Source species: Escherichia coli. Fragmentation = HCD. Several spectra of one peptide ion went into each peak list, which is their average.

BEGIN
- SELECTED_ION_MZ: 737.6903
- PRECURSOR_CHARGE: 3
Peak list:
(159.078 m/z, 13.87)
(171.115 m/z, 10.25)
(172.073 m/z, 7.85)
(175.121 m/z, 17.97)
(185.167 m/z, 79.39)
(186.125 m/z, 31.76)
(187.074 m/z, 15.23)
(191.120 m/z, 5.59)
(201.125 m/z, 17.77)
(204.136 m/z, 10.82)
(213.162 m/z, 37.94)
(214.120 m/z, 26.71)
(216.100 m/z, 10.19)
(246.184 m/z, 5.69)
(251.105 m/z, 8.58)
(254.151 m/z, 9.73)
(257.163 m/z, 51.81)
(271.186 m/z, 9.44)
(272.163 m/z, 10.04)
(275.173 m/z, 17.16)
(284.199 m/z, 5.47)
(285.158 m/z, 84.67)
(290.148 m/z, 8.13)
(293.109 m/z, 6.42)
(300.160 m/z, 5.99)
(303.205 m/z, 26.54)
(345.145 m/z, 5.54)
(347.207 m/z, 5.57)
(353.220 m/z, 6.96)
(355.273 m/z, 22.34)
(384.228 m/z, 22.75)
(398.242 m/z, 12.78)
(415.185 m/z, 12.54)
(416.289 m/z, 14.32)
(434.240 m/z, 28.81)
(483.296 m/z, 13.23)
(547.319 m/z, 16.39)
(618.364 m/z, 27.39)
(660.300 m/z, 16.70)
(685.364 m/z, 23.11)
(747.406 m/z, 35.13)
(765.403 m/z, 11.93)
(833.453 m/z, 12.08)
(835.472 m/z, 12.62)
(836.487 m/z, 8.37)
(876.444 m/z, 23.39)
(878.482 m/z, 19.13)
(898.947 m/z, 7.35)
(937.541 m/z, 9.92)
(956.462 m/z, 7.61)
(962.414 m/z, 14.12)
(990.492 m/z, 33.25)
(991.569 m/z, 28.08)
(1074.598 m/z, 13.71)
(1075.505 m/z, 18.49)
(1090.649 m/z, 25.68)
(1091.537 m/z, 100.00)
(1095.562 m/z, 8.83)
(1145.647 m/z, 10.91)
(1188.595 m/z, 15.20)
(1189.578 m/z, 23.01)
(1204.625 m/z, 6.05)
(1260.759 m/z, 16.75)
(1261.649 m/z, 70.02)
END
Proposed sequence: ADIDYNTSE(+57.02)AHTTYGVIGVK
ID confidence: 0.80
Alternatives: ADIDYNTSEAH(+57.02)TTYGVIGVK (prob. 0.10)
Organism: Escherichia coli
Peak assignments (top candidate): 159.078 is a2 | 187.074 is b2 | 246.184 is y2 | 272.163 is a3 | 300.160 is b3 | 303.205 is y3 | 415.185 is b4 | 416.289 is y4 | 836.487 is y8 | 898.947 is y16++ | 937.541 is y9 | 956.462 is y17++ | 1074.598 is y10 | 1145.647 is y11